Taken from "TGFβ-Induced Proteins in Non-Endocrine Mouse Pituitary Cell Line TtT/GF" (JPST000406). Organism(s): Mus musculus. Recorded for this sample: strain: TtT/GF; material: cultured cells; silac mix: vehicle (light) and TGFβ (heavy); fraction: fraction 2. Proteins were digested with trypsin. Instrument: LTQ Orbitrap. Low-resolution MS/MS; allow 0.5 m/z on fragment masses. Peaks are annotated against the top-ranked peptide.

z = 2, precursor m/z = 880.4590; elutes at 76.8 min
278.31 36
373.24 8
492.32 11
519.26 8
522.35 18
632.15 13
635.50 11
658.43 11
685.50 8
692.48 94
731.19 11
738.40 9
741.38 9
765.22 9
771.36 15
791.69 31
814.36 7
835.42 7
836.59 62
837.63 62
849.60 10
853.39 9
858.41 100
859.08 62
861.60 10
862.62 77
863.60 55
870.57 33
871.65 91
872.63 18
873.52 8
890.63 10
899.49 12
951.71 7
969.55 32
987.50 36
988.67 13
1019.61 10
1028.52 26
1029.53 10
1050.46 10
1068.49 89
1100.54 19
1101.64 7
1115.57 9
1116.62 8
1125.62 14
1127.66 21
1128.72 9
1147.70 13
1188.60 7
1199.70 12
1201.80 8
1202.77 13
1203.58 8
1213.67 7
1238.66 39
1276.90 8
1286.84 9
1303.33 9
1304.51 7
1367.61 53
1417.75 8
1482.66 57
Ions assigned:
y_2 +PR[+6.0201]	278.31
y_4 +ED	522.35
y_5 +L	635.50
y_6 +G	692.48
y_7 +V	791.69
y_8 +V	890.63
y_9 +E	1019.61
y_10 +Q	1147.70
y_11 +E	1276.90
b_7	741.38
b_8 +E	870.57
b_9 +V	969.55
b_10 +V	1068.49
b_11 +G	1125.62
b_12 +L	1238.66
b_13 +E	1367.61
b_14 +D	1482.66
b_8-NH3	853.39
b_9-H2O	951.71
b_10-H2O	1050.46
p-H2O^2+	871.65
Match: AGLELEQEVVGLEDPR[+6.0201]
Estimated probability: 99%
PTMs: a heavy SILAC label on R16
Monoisotopic mass: 1758.9095 Da
Error: -3.5 ppm
Matched intensity: 44%
Bond coverage: 10 of 15
Order taken from the database: A1-L5, P15-R16